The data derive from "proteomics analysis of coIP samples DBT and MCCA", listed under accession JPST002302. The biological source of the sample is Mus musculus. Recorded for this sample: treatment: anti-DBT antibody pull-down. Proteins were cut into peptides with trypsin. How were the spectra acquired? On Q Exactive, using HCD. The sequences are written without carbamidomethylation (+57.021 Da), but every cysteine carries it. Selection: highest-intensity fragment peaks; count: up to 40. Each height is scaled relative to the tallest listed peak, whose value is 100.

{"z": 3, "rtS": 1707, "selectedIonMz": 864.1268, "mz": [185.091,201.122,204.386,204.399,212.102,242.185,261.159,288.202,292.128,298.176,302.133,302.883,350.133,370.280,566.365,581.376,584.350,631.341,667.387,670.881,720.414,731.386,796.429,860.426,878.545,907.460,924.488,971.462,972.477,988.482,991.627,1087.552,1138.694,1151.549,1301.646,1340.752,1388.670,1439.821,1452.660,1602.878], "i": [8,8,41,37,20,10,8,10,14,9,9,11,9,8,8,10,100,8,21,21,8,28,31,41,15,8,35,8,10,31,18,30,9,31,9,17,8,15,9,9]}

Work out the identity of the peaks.
mz,ion
185.091,int. PS
201.122,int. SL
212.102,int. PN
242.185,b2
261.159,int. LF
288.202,y2
292.128,int. YQ
298.176,int. PSL
302.133,int. SDV
350.133,int. FSD
370.280,b3
581.376,b5
584.350,y5
667.387,y6-CH4SO
670.881,b12++
720.414,b13++
731.386,y6
796.429,y7-CH4SO
860.426,y7
878.545,b8
924.488,y8-CH4SO
971.462,y8-NH3
988.482,y8
991.627,b9
1087.552,y9-CH4SO
1138.694,b10
1151.549,y9
1301.646,y11-CH4SO
1340.752,b12
1388.670,y12-CH4SO
1439.821,b13
1602.878,b14

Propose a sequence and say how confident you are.
KLKPNPSLLFSDVYQEM[+15.9949]PAQLR (prob. 0.99)